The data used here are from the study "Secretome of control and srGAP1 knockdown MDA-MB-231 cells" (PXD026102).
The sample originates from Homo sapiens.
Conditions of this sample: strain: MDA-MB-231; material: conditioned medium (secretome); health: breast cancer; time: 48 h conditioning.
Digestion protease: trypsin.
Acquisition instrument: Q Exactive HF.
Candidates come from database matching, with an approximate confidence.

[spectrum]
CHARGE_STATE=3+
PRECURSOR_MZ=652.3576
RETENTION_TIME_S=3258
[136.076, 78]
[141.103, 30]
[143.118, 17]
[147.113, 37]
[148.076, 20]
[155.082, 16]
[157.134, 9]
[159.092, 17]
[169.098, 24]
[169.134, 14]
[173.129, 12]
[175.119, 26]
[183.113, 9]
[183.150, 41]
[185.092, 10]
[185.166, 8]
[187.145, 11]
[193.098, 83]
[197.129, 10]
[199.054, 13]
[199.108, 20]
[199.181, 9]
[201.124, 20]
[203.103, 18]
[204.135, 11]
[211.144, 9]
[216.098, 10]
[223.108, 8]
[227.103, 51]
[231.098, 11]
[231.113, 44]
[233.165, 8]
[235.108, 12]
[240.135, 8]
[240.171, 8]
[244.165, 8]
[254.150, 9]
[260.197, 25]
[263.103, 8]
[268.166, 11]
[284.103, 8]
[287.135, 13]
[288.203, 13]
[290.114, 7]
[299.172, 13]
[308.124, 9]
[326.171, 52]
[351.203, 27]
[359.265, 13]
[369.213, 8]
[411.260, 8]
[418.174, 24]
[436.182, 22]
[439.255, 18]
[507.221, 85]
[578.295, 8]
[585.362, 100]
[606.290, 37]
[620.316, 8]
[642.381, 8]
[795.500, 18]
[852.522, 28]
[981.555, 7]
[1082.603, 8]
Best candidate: (cam)-YSQAVPAVTEGPIPEVLK, probability 0.75
Measured neutral mass: 1954.051 Da
Assignments:
136.076 → imm. Y
141.103 → int(PA-CO)
147.113 → y(1)
155.082 → int(GP)
169.098 → int(PA)
169.134 → int(VP-CO)
173.129 → int(VT-CO)
183.113 → int(VT-H2O)
183.150 → int(PI-CO)
193.098 → a(1)
197.129 → int(VP)
199.108 → int(PE-CO)
201.124 → int(VT)
203.103 → int(TE-CO)
211.144 → int(PI)
216.098 → int(SQ)
227.103 → int(PE)
231.098 → int(TE)
260.197 → y(2)
268.166 → int(AVP)
287.135 → int(SQA)
290.114 → b(2)-H2O
299.172 → int(QAV)
308.124 → b(2)
326.171 → int(PEV)
359.265 → y(3)
369.213 → int(PAVT)
418.174 → b(3)-H2O
436.182 → b(3)
439.255 → int(IPEV)
507.221 → b(4)
578.295 → a(5)
585.362 → y(5)
606.290 → b(5)
795.500 → y(7)
852.522 → y(8)
981.555 → y(9)
1082.603 → y(10)